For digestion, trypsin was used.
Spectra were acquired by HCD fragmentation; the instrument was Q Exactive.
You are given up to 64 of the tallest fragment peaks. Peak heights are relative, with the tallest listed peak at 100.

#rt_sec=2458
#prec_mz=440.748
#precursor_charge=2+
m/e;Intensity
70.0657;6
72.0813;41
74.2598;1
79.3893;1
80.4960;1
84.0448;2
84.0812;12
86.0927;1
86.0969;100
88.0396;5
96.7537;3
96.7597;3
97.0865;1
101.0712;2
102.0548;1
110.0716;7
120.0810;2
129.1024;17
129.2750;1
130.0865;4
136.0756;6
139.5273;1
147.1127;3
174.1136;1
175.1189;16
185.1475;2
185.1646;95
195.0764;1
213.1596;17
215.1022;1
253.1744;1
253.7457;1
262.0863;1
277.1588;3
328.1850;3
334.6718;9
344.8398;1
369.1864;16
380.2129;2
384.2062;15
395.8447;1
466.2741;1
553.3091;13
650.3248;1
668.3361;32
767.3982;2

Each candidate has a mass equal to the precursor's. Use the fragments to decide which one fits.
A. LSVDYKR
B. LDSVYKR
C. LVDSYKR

LVDSYKR (C).

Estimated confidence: 98%
Ion assignments:
m/z 175.12: y(1)
m/z 466.27: y(3)
m/z 553.31: y(4)
m/z 277.16: y(4)(2+)
m/z 668.34: y(5)
m/z 334.67: y(5)(2+)
m/z 767.40: y(6)
m/z 384.21: y(6)(2+)
m/z 213.16: b(2)
m/z 328.19: b(3)
m/z 650.32: y(5)-H2O
m/z 185.16: a(2)
m/z 215.10: int VD
m/z 72.08: imm. V
m/z 84.08: imm. K-NH3
m/z 86.10: imm. L/I
m/z 88.04: imm. D
m/z 136.08: imm. Y